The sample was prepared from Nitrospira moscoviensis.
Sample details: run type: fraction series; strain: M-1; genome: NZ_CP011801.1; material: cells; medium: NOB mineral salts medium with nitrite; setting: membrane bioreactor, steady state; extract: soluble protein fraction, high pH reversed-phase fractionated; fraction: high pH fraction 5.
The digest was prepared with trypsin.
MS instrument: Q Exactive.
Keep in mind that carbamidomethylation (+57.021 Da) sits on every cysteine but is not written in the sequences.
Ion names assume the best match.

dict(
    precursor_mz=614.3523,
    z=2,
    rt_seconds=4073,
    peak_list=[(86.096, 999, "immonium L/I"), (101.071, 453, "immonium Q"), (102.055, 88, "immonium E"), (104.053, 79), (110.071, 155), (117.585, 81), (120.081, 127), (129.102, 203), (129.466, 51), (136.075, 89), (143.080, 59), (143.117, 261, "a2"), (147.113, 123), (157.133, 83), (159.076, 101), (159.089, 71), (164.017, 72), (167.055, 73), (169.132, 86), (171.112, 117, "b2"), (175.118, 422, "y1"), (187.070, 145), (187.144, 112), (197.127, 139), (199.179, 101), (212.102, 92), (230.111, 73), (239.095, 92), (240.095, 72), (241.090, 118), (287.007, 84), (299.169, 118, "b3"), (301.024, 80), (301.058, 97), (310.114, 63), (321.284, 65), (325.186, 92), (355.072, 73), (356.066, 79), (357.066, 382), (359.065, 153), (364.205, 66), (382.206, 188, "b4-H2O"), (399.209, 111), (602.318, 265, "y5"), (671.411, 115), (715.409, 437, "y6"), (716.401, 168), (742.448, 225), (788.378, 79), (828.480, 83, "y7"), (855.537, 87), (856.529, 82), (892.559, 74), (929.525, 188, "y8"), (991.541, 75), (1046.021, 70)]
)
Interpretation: GLQTIIAQVER [very high]
Molecular formula: C53H94N16O17 | Intensity explained: 43% | Bonds covered: 6 of 10 | From protein: histidine kinase (NITMOv2_3991, A0A0K2GHE1) | Residues: 453-463 | Species: Nitrospira moscoviensis